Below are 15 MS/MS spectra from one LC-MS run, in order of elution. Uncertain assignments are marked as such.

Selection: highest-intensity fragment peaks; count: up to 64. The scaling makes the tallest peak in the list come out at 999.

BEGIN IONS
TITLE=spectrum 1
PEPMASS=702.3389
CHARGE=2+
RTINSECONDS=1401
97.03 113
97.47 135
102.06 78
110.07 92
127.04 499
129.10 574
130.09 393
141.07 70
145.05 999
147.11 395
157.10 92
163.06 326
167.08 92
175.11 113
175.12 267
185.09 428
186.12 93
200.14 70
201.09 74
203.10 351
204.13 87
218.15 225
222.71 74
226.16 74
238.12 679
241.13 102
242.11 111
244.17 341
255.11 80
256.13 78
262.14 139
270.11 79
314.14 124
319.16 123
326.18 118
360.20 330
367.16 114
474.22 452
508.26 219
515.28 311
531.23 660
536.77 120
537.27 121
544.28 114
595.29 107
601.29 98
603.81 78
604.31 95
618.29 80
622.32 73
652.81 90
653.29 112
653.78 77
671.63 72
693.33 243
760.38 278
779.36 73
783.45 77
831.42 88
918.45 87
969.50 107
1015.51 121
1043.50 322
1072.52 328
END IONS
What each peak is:
* 102.06 = imm E
* 129.10 = y1-18
* 130.09 = y1-17
* 147.11 = y1
* 175.11 = a2
* 185.09 = b2-18
* 203.10 = b2
* 242.11 = int. GPS
* 262.14 = y2
* 314.14 = b3-18
* 474.22 = y4
* 508.26 = y9^2
* 536.77 = y10^2
* 537.27 = y10^2 iso1
* 601.29 = y11^2
* 693.33 = parent-18^2
* 760.38 = y6
* 831.42 = y7
* 918.45 = y8
* 1015.51 = y9
* 1072.52 = y10
Best match: TTEGPSATK(+57.02)PDDK (prob. 0.65)

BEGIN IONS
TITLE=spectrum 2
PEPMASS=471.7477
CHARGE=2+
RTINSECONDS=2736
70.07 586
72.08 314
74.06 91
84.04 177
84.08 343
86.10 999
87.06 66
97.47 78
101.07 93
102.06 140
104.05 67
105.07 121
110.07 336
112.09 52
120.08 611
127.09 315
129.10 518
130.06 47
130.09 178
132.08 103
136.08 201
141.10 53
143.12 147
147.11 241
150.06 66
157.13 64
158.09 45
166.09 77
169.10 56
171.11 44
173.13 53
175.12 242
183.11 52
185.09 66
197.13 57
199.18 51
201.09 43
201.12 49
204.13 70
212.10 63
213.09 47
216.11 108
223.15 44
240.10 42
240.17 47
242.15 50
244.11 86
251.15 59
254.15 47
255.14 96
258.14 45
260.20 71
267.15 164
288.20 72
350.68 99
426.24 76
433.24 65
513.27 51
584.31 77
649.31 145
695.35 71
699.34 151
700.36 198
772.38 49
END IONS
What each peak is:
* 70.07 = imm P
* 74.06 = a1
* 84.04 = imm E-18
* 84.08 = imm K-17
* 102.06 = imm E
* 129.10 = y1-18
* 130.09 = y1-17
* 147.11 = y1
* 171.11 = a2
* 513.27 = b4
* 584.31 = b5
* 699.34 = b6
Best match: TPEK(+57.02)ADPK (prob. 0.25) or (+57.02)-TPEKADPK (prob. 0.15) or TPE(+57.02)KADPK (prob. 0.05)
The peaks do not settle the modification site.

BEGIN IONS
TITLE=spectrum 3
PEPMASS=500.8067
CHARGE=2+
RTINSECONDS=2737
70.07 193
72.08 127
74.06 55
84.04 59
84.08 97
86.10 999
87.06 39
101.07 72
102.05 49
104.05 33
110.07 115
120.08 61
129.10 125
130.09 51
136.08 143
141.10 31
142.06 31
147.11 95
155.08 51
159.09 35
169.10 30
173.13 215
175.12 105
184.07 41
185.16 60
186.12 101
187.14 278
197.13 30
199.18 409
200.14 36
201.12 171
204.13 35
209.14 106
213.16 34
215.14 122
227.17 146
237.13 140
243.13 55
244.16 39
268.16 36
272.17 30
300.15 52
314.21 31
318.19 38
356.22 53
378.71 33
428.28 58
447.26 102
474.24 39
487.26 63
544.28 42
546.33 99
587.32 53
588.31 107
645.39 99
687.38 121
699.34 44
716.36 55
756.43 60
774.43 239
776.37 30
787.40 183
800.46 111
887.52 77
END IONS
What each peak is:
* 72.08 = imm V
* 84.04 = imm E-18
* 84.08 = imm K-17
* 86.10 = imm L/I
* 102.05 = imm E
* 129.10 = y1-18
* 130.09 = y1-17
* 147.11 = y1
* 199.18 = a2
* 215.14 = int. LE-28
* 227.17 = b2
* 243.13 = int. LE
* 356.22 = b3
* 378.71 = y6-18^2
* 447.26 = y3
* 546.33 = y4
* 645.39 = y5
* 756.43 = y6-18
* 774.43 = y6
* 887.52 = y7
Best match: ILEVVK(+57.02)DK (prob. 0.60) or ILEVVKD(+57.02)K (prob. 0.10)
The peaks do not settle the modification site.

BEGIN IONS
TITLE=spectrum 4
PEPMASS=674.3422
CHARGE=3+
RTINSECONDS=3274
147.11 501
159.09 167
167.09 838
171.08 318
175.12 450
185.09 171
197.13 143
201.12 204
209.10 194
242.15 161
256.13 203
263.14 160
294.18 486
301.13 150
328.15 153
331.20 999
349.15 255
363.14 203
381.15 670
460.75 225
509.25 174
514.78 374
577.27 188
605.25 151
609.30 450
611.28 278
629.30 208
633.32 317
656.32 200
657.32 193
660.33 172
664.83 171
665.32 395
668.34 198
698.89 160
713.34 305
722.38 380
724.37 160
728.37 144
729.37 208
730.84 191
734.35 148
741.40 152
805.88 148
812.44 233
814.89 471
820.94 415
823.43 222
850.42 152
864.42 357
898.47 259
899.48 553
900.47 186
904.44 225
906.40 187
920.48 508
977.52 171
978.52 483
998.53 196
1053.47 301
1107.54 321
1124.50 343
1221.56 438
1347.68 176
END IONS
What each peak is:
* 147.11 = y1
* 197.13 = y3^2
* 294.18 = y2
* 363.14 = b3-18
* 381.15 = b3
* 577.27 = b5
* 657.32 = b12-18^2
* 668.34 = parent-18^3
* 730.84 = b13^2
* 805.88 = b15-18^2
* 814.89 = b15^2
* 820.94 = y15^2
* 864.42 = b16^2
Best match: EGH(+57.02)PVTSEPSRPEPAVFK (prob. 0.20) or (+57.02)-EGHPVTSEPSRPEPAVFK (prob. 0.15)
The peaks do not settle the modification site.

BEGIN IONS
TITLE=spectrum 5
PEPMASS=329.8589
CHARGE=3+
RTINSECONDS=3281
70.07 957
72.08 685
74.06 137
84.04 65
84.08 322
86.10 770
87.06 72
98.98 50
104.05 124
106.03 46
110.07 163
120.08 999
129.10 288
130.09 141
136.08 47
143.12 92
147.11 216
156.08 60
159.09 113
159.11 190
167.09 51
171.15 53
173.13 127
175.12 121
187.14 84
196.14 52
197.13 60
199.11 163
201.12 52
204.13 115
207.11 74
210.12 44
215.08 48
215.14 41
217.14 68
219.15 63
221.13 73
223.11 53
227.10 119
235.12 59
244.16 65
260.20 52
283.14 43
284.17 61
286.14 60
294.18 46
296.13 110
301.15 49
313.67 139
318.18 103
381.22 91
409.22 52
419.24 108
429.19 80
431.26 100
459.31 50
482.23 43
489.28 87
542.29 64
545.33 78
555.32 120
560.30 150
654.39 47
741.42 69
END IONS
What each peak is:
* 72.08 = imm V
* 74.06 = y1^2
* 84.08 = imm K-17
* 86.10 = imm L/I
* 110.07 = imm H
* 120.08 = imm F
* 129.10 = y1-18
* 130.09 = y1-17
* 147.11 = y1
* 219.15 = a2
* 260.20 = y2
* 409.22 = int. TH(+57.02)I
* 482.23 = int. SVTH(+57.02)
* 555.32 = y4
* 654.39 = y5
* 741.42 = y6
Best match: VFSVTH(+57.02)IK (prob. 0.75)

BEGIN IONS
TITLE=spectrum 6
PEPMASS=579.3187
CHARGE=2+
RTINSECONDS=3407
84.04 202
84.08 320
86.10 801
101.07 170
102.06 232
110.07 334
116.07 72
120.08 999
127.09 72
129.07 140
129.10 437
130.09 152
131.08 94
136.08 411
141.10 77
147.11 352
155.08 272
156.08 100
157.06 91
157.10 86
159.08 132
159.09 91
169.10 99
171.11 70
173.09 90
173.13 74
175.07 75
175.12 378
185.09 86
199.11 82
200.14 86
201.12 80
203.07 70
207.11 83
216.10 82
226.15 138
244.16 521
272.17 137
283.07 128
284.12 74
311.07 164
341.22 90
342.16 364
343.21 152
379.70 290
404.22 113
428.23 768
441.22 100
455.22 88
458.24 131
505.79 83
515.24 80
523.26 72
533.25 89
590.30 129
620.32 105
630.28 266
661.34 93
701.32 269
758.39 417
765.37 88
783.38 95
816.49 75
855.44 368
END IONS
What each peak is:
* 84.08 = imm K-17
* 86.10 = imm L/I
* 110.07 = imm H
* 120.08 = imm F
* 129.10 = y1-18
* 130.09 = y1-17
* 147.11 = y1
* 226.15 = y2-18
* 244.16 = y2
* 342.16 = b2
* 441.22 = b3
* 505.79 = y9^2
* 783.38 = b7-18
* 816.49 = y8
Best match: FH(+57.02)VATSTLPK (prob. 0.35) or (+57.02)-FHVATSTLPK (prob. 0.05)
The peaks do not settle the modification site.

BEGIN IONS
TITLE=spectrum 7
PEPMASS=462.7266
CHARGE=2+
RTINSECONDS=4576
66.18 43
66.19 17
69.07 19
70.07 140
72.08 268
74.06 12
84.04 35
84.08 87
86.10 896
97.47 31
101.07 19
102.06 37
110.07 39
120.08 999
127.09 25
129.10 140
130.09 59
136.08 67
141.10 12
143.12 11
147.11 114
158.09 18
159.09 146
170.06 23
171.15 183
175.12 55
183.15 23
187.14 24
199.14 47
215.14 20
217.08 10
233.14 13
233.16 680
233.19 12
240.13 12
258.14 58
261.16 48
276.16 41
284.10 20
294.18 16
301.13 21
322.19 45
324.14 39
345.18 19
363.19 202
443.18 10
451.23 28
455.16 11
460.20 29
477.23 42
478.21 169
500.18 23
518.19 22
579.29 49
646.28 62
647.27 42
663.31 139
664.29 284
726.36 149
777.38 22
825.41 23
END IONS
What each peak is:
* 84.04 = imm E-18
* 84.08 = imm K-17
* 86.10 = imm L/I
* 102.06 = imm E
* 120.08 = imm F
* 129.10 = y1-18
* 130.09 = y1-17
* 147.11 = y1
* 159.09 = imm W
* 217.08 = int. SE
* 233.16 = a2
* 258.14 = y2-18
* 261.16 = b2
* 276.16 = y2
* 324.14 = y5-17^2
* 345.18 = y3-18
* 363.19 = y3
* 460.20 = y4-18
* 478.21 = y4
* 518.19 = int. WN(+0.98)SE
* 646.28 = y5-18
* 647.27 = y5-17
* 664.29 = y5
* 777.38 = y6
Best match: FIWN(+0.98)SEK (prob. 0.98)
Source protein: Sodium/potassium-transporting ATPase subunit beta-1 (Atp1b1, P14094)

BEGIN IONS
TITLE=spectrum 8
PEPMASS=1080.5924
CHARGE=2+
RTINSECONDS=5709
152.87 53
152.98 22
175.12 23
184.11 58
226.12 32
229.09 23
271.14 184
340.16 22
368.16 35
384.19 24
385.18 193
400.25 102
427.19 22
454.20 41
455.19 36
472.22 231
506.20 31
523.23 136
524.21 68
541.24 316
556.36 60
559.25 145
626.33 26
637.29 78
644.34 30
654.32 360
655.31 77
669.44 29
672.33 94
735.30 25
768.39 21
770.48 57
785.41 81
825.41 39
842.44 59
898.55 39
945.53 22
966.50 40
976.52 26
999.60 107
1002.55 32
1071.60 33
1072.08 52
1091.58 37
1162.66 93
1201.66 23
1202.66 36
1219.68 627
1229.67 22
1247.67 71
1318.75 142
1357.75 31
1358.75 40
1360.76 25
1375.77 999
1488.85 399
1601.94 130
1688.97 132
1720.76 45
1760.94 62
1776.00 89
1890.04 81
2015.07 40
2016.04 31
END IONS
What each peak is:
* 229.09 = int. NN
* 271.14 = b2
* 368.16 = b3-17
* 385.18 = b3
* 400.25 = y4
* 454.20 = b4-18
* 455.19 = b4-17
* 472.22 = b4
* 541.24 = b5-18
* 556.36 = y5
* 559.25 = b5
* 644.34 = a6
* 654.32 = b6-18
* 669.44 = y6
* 672.33 = b6
* 768.39 = b7-17
* 770.48 = y7
* 785.41 = b7
* 825.41 = b8-17
* 842.44 = b8
* 898.55 = y8
* 945.53 = y18^2
* 999.60 = y9
* 1002.55 = y19^2
* 1072.08 = parent-17^2
* 1162.66 = y10
* 1201.66 = y11-18
* 1202.66 = y11-17
* 1219.68 = y11
* 1318.75 = y12
* 1357.75 = y13-18
* 1358.75 = y13-17
* 1375.77 = y13
* 1488.85 = y14
* 1601.94 = y15
* 1688.97 = y16
* 1760.94 = b16
* 1776.00 = y17
* 1890.04 = y18
Best match: (+57.02)-VNNSSLIGVGYTQTLRPGVK (prob. 0.80)

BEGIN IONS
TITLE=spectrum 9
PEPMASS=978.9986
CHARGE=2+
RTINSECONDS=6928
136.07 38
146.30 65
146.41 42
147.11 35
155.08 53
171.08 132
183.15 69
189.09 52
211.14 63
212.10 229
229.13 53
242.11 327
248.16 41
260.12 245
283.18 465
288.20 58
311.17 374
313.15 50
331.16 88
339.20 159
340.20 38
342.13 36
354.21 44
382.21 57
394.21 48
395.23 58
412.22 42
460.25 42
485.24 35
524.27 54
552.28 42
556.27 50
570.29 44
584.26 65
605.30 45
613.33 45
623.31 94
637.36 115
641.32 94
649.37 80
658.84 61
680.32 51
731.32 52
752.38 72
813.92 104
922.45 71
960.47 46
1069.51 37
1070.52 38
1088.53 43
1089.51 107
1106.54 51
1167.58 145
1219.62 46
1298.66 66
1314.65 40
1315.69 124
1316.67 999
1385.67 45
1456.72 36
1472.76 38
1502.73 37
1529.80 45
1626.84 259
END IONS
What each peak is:
* 147.11 = y1
* 171.08 = b2-18
* 183.15 = int. PL-28
* 189.09 = b2
* 211.14 = int. PL
* 212.10 = int. PGG
* 242.11 = b3-18
* 248.16 = y2
* 260.12 = b3
* 311.17 = int. PGGV
* 313.15 = b4-18
* 331.16 = b4
* 339.20 = int. PLQ
* 342.13 = int. PQ(+0.98)D
* 395.23 = y3
* 485.24 = b6
* 524.27 = y4
* 584.26 = int. PQ(+0.98)DLE
* 613.33 = a8
* 623.31 = b8-18
* 637.36 = y5
* 641.32 = b8
* 658.84 = y11^2
* 680.32 = int. PLQPQ(+0.98)D
* 731.32 = int. PQ(+0.98)DLEF
* 752.38 = y6
* 813.92 = y15^2
* 960.47 = y8-18
* 1088.53 = y9-18
* 1089.51 = y9-17
* 1106.54 = y9
* 1219.62 = y10
* 1298.66 = y11-18
* 1316.67 = y11
* 1472.76 = y13
* 1626.84 = y15
Best match: TSAAPGGVPLQPQ(+0.98)DLEFTK (prob. 0.80) or TSAAPGGVPLQ(+0.98)PQDLEFTK (prob. 0.15)
The peaks do not settle the modification site.
Source protein: Cytochrome b-c1 complex subunit 2, mitochondrial (Uqcrc2, Q9DB77)

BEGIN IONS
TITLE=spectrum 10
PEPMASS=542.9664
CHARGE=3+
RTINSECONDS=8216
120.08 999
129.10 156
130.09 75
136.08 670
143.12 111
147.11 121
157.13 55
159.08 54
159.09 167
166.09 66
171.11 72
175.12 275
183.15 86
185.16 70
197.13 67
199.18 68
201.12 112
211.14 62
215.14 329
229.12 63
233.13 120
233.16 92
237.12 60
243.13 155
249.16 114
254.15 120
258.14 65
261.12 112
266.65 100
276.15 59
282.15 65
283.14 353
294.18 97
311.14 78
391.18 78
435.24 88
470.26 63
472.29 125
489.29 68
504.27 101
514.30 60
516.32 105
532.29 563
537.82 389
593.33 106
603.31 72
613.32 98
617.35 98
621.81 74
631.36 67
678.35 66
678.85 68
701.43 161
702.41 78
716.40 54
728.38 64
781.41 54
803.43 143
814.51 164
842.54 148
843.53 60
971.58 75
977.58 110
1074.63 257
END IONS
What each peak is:
* 120.08 = imm F
* 136.08 = imm Y
* 175.12 = y1
* 201.12 = int. EV-28
* 215.14 = int. LE-28
* 229.12 = int. EV
* 233.13 = int. PY-28
* 243.13 = int. LE
* 261.12 = int. PY
* 283.14 = a2
* 311.14 = b2
* 489.29 = y7^2
* 537.82 = y8^2
* 593.33 = y9-18^2
* 701.43 = y5
* 814.51 = y6
* 977.58 = y7
* 1074.63 = y8
Best match: FYLEPYLK(+57.02)EVIR (prob. 0.70)

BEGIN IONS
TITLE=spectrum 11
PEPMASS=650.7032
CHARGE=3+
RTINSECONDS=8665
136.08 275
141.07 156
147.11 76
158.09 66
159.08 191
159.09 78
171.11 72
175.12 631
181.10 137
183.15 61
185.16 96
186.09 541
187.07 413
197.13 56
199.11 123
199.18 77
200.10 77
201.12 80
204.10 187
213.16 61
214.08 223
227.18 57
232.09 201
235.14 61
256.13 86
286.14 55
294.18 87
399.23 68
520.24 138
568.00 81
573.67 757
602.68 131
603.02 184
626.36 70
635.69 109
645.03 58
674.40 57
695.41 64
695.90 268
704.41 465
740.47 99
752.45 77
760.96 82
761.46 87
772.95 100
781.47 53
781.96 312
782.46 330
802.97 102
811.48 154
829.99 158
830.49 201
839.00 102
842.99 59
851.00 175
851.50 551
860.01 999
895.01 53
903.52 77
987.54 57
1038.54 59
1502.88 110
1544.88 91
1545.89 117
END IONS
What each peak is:
* 136.08 = imm Y
* 158.09 = y1-17
* 171.11 = int. PT-28
* 175.12 = y1
* 181.10 = int. PT-18
* 199.11 = int. PT
* 199.18 = int. LL-28
* 201.12 = int. SL
* 204.10 = a2
* 214.08 = b2-18
* 227.18 = int. LL
* 232.09 = b2
* 286.14 = int. SPT
* 399.23 = int. SPTI
* 573.67 = y14^3
* 602.68 = y15^3
* 603.02 = y15^3 iso1
* 645.03 = parent-17^3
* 695.41 = y11-18^2
* 695.90 = y11-17^2
* 704.41 = y11^2
* 752.45 = y12-17^2
* 760.96 = y12^2
* 761.46 = y12^2 iso1
* 802.97 = y13-17^2
* 811.48 = y13^2
* 851.00 = y14-18^2
* 851.50 = y14-17^2
* 860.01 = y14^2
* 895.01 = y15-17^2
* 903.52 = y15^2
Best match: (+57.02)-SSPTIPSRLYSLLFRR (prob. 0.40)

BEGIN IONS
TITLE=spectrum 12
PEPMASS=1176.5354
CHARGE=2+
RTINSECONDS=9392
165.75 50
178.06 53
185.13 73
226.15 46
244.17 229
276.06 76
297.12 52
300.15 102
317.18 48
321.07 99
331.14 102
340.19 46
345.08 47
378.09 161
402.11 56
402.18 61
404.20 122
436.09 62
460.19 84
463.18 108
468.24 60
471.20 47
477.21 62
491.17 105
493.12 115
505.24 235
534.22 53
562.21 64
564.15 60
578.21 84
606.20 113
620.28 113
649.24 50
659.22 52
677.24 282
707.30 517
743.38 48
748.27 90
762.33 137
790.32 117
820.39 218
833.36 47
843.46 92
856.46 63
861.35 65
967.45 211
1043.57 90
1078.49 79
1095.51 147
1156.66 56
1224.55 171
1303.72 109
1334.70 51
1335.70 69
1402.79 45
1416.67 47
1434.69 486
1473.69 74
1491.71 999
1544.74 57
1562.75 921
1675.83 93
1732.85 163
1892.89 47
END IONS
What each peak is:
* 185.13 = b2
* 226.15 = y2-18
* 244.17 = y2
* 276.06 = int. DC(+57.02)
* 300.15 = b3
* 321.07 = int. C(+57.02)C(+57.02)
* 331.14 = int. C(+57.02)GI
* 340.19 = int. PLE
* 378.09 = int. C(+57.02)C(+57.02)G
* 402.18 = int. C(+57.02)GIA
* 404.20 = y3
* 436.09 = int. DC(+57.02)C(+57.02)
* 460.19 = b4
* 468.24 = int. PLEQ
* 491.17 = int. C(+57.02)C(+57.02)GI
* 493.12 = int. DC(+57.02)C(+57.02)G
* 505.24 = y4
* 649.24 = a6
* 659.22 = b6-18
* 677.24 = b6
* 707.30 = y6
* 762.33 = a7
* 790.32 = b7
* 820.39 = y7
* 833.36 = a8
* 861.35 = b8
* 967.45 = y8
* 1078.49 = y9-17
* 1095.51 = y9
* 1224.55 = y10
* 1416.67 = y12-18
* 1434.69 = y12
* 1473.69 = y13-18
* 1491.71 = y13
* 1544.74 = y14-18
* 1562.75 = y14
* 1675.83 = y15
* 1732.85 = y16
* 1892.89 = y17
Best match: ALDC(+57.02)C(+57.02)GIAGPLEQFISDTC(+57.02)PK (prob. 0.99)
Source protein: CD9 antigen (Cd9, P40240)
Termini: one end was not made by the enzyme

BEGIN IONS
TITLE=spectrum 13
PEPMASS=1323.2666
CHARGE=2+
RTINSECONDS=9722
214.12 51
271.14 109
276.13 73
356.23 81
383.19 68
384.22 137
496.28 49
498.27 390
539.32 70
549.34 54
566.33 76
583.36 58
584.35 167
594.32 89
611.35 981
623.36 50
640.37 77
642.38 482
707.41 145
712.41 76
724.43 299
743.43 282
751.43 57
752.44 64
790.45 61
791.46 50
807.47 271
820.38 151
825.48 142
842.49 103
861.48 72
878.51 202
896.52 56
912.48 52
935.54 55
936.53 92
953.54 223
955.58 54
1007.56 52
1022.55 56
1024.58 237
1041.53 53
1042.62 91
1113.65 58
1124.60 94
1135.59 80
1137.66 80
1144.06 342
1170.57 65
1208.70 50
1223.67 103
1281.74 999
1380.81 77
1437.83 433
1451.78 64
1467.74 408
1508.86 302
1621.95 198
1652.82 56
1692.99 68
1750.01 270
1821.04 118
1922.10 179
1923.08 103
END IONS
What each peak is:
* 214.12 = b2
* 271.14 = b3
* 356.23 = a4
* 383.19 = int. PADV
* 384.22 = b4
* 496.28 = int. PADVI
* 498.27 = b5
* 539.32 = int. PAASLV
* 594.32 = b6-17
* 611.35 = b6
* 642.38 = y6
* 707.41 = b7-17
* 724.43 = b7
* 743.43 = y7
* 807.47 = b8-18
* 825.48 = b8
* 842.49 = y8
* 878.51 = b9-18
* 896.52 = b9
* 953.54 = b10
* 955.58 = y9
* 1007.56 = b11-17
* 1024.58 = b11
* 1042.62 = y10
* 1113.65 = y11
* 1137.66 = b12
* 1208.70 = b13
* 1281.74 = y13
* 1380.81 = y14
* 1437.83 = y15
* 1508.86 = y16
* 1621.95 = y17
* 1692.99 = y18
* 1750.01 = y19
* 1821.04 = y20
* 1922.10 = y21
Best match: (+57.02)-VGGINLLTAGALAGVPAASLVTPADVIK (prob. 0.75)

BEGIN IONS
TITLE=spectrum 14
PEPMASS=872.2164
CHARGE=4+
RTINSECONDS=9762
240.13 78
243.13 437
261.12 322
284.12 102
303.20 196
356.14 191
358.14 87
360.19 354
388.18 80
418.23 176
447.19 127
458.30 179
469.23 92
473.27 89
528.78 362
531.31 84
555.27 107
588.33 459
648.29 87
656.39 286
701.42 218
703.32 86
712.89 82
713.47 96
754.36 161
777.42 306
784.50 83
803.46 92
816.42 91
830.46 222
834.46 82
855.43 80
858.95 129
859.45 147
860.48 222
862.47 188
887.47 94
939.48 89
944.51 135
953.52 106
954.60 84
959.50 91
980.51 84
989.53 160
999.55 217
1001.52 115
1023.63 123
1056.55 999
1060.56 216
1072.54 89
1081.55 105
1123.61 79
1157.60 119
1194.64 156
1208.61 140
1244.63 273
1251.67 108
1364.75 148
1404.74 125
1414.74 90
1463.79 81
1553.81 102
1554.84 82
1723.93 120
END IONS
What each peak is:
* 243.13 = b2
* 303.20 = y2
* 356.14 = int. PEE
* 360.19 = int. PYV
* 388.18 = b3-18
* 418.23 = y3
* 469.23 = int. PEEL
* 473.27 = int. PYVI
* 528.78 = y9^2
* 531.31 = y4
* 588.33 = y5
* 701.42 = y6
* 830.46 = y7
* 959.50 = y8
* 1056.55 = y9
* 1157.60 = y10
* 1244.63 = y11
* 1404.74 = b11
* 1414.74 = y13
Best match: EIYPYVIQELRPTLNELGISTPEELGLDK(+57.02)V (prob. 0.40)

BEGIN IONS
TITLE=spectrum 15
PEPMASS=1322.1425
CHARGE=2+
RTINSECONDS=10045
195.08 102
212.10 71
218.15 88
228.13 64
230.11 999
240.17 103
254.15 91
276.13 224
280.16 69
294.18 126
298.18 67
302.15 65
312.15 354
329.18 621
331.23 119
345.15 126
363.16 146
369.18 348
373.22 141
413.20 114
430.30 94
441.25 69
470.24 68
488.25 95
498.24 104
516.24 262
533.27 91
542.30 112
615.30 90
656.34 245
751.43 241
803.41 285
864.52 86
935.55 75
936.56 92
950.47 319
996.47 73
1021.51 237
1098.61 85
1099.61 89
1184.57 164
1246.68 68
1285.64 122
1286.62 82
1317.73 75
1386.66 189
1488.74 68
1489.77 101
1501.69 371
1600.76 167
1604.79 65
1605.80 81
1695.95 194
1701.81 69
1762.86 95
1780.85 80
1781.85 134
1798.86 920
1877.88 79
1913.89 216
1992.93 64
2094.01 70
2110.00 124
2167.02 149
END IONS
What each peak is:
* 212.10 = b2-18
* 228.13 = int. QV
* 230.11 = b2
* 254.15 = int. GPV
* 280.16 = int. PTV-18
* 294.18 = y2
* 298.18 = int. PTV
* 302.15 = int. FGP
* 312.15 = b3-17
* 329.18 = b3
* 345.15 = int. FNT-18
* 363.16 = int. FNT
* 369.18 = int. GPVD
* 413.20 = int. VDPT
* 441.25 = y3
* 516.24 = b5-17
* 533.27 = b5
* 542.30 = y4
* 656.34 = y5
* 803.41 = y6
* 950.47 = y7
* 1021.51 = y8
* 1184.57 = y9
* 1285.64 = y10
* 1386.66 = y11
* 1501.69 = y12
* 1600.76 = y13
* 1701.81 = y14
* 1780.85 = y15-18
* 1781.85 = y15-17
* 1798.86 = y15
* 1913.89 = y16
* 2110.00 = y18
* 2167.02 = y19
Best match: TQVFGPVDPTVN(+0.98)TTYAFFNTFFK with an M+1 precursor (prob. 0.90)
Source protein: Beta-hexosaminidase subunit beta (Hexb, P20060)

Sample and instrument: Organism of origin: Mus musculus. Experimental condition: genotype: wild type. Proteins were cut into peptides with trypsin. Instrument = Q Exactive Plus; fragmentation = HCD.